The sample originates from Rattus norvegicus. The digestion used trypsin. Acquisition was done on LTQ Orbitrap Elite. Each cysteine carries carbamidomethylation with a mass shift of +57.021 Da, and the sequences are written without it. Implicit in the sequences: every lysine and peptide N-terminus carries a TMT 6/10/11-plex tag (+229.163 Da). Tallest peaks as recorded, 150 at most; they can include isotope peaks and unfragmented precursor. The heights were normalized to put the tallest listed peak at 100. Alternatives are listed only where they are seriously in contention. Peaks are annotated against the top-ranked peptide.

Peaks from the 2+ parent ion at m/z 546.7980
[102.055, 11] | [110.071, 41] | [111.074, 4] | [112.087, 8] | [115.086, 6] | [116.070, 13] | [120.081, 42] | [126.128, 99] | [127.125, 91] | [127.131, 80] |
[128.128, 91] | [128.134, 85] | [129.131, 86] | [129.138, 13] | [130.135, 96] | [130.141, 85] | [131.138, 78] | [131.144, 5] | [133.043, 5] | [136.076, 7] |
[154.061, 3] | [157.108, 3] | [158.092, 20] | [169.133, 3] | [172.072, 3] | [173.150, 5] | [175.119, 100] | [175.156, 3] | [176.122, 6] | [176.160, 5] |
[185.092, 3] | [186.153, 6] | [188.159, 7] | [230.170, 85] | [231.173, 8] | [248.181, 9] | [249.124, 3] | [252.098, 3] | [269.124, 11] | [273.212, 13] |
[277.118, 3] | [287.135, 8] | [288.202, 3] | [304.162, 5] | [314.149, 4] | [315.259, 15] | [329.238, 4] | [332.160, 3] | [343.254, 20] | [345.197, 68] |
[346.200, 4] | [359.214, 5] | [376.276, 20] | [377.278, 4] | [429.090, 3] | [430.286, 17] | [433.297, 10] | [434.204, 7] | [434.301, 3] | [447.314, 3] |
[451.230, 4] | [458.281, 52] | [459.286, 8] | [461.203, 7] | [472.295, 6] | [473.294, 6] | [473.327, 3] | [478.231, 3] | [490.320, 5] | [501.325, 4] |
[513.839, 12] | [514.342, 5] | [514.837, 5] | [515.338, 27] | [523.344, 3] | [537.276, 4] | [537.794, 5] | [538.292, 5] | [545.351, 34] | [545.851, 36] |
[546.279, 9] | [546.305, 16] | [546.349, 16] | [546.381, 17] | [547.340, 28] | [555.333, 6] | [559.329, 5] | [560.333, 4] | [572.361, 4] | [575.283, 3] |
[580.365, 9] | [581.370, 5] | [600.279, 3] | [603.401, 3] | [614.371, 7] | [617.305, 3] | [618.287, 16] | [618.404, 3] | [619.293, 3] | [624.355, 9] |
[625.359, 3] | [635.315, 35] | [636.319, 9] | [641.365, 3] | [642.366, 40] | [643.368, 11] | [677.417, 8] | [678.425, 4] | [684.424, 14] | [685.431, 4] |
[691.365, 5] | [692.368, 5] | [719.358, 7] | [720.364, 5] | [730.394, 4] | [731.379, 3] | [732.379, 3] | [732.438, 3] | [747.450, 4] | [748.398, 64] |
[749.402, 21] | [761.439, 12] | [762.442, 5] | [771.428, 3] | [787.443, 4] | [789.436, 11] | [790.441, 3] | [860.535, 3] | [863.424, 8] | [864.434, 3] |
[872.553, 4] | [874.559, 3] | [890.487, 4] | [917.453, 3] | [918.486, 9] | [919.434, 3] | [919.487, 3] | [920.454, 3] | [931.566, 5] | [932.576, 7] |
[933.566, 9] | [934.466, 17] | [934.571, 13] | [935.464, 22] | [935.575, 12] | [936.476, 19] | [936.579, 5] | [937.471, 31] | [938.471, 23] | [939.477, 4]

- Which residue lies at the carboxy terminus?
  Arginine, i.e. R.

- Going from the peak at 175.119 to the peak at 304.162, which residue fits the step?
  The difference is 129.043, which corresponds to glutamate (E), residue mass 129.043.

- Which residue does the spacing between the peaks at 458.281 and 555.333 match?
  The spacing comes out at 97.052. That corresponds to proline (P), residue mass 97.053.

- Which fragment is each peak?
  y1	175.119
y2	304.162
y3	451.230
y5	635.315
y6	748.398
b1	345.197
b2	458.281
b3	555.333
b4	642.366
b5	789.436
y1-H2O	157.108
y1-NH3	158.092
y2-NH3	287.135
y3-NH3	434.204
y5-H2O	617.305
y5-NH3	618.287
y6-H2O	730.394
y6-NH3	731.379
b4-H2O	624.355
b5-H2O	771.428
a2	430.286
a4	614.371
a5	761.439
precursor-H2O++	537.794
int. PS	185.092
int. FE-CO	249.124
int. FE	277.118
int. PSF-H2O	314.149
int. PSF	332.160
int. PSFE	461.203
immonium E	102.055
immonium R-NH3	112.087
immonium F	120.081
intact tag	230.170
reporter	126.128
reporter	127.125
reporter	127.131
reporter	128.128
reporter	128.134
reporter	129.131
reporter	129.138
reporter	130.135
reporter	130.141
reporter	131.138
reporter	131.144
y1 isotope	176.122
intact tag isotope	231.173
b1 isotope	346.200
b2 isotope	459.286
precursor-H2O++ isotope	538.292
y5-NH3 isotope	619.293
b4-H2O isotope	625.359
y5 isotope	636.319
b4 isotope	643.368
y6-NH3 isotope	732.379
y6 isotope	749.402
a5 isotope	762.442
b5 isotope	790.441

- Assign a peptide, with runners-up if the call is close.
  DIPSFER (prob. 99%)